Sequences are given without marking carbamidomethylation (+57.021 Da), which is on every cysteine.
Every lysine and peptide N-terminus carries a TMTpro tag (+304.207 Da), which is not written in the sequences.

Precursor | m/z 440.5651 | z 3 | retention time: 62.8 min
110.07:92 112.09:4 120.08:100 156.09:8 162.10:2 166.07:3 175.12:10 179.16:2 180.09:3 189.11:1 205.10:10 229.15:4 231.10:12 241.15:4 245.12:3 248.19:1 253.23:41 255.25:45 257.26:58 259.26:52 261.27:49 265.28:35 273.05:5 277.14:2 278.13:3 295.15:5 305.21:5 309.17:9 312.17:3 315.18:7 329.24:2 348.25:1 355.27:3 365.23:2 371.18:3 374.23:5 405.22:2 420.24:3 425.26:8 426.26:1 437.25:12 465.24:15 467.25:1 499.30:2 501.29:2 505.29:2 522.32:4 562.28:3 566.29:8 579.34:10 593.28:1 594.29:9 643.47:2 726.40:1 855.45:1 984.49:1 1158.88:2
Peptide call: CEFGPLHR
ID confidence: near certain
Mods: only the fixed ones; Explained intensity: 42%; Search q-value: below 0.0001; Precursor neutral mass: 1318.673 Da; Stretches of unproven order: none
Identified fragments: y1 at 175.12; y2 at 312.17; y3 at 425.26; y4 at 522.32; y5 at 579.34; y6 at 726.40; y7 at 855.45; b1 at 465.24; b2 at 594.29; y2-NH3 at 295.15; y4-NH3 at 505.29; a1 at 437.25; a2 at 566.29; immonium H at 110.07; immonium R-NH3 at 112.09; immonium F at 120.08; intact tag at 305.21

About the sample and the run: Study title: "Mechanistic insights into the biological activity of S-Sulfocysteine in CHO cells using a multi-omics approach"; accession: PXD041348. The biological source of the sample is Cricetulus griseus. enzyme=trypsin. For these measurements the instrument was timsTOF Pro.